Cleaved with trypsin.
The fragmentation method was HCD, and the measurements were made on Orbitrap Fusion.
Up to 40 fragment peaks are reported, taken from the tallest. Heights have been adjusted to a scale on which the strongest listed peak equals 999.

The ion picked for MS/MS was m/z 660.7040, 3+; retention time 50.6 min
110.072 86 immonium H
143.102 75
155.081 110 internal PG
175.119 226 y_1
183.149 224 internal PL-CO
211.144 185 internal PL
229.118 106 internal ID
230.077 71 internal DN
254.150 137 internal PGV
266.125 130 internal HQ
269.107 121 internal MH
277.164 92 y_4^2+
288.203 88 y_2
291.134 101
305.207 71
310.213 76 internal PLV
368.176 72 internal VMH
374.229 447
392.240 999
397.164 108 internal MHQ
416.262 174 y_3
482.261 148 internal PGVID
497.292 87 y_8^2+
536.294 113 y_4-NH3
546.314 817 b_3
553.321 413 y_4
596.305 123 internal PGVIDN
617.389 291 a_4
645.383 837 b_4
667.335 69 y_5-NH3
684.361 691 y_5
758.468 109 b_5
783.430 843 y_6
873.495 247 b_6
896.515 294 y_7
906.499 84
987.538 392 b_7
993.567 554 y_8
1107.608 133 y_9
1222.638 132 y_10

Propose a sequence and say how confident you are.
(itraq8)-SPGVIDNPLVMHQLR (near certain)

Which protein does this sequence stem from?
Myosin-7 (MYH7, P79293), residues 680 to 694; number of other genes with the same peptide: 15.